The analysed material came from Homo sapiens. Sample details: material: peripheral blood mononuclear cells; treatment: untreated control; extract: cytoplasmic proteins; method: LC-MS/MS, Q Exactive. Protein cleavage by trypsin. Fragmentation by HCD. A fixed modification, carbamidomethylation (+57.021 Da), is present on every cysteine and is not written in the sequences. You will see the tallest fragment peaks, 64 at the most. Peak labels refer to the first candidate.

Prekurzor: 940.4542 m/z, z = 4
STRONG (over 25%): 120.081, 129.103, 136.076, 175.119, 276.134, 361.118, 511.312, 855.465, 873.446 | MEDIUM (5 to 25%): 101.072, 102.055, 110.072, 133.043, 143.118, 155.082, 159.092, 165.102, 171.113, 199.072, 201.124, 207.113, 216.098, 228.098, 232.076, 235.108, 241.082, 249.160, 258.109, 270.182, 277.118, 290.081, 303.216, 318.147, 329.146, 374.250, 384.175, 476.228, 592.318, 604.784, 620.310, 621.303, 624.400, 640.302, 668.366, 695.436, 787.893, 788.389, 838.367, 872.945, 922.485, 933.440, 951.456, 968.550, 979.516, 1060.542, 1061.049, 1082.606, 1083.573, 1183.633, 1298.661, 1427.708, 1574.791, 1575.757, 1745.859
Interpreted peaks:
101.072 Imm-Q
102.055 Imm-E
110.072 Imm-H
120.081 Imm-F
133.043 Imm-C(cam)
136.076 Imm-Y
143.118 int(AV-CO)
171.113 int(AV)
175.119 y1
207.113 int(AY-CO)
216.098 int(QS)
232.076 int(AC)
235.108 int(AY)
258.109 int(QE)
270.182 int(LVG)
276.134 b2
277.118 int(FE)
290.081 int(CE)
303.216 y2
318.147 int(AVM[Oxidation])
329.146 int(QEA)
361.118 int(EAC)
374.250 y3
511.312 y4
592.318 y10^2+
620.310 b6
624.400 y5
695.436 y6
787.893 y13^2+
788.389 y13^2+ M+1
838.367 b8
855.465 y7
872.945 y15^2+
873.446 y15^2+ M+1
922.485 y16^2+
933.440 b9-H2O
951.456 b9
968.550 y8
1060.542 y18^2+
1061.049 y18^2+ M+1
1082.606 y9
1183.633 y10
1298.661 y11
1427.708 y12
1574.791 y13
Ranked matches:
#1 FQSSAVM[Oxidation]ALQEACEAYLVGLFEDTNLCAIHAKR [99%]
Modifications: oxidation on M7
Molecular formula: C163H256N44O52S3
Mass error: -0.7 ppm
Matched intensity: 79%
Organism: Homo sapiens
Residues the ladder does not order: F1-Q2, S3-V6, M7-A8, Q10-A15, Y16-L17, G19-L20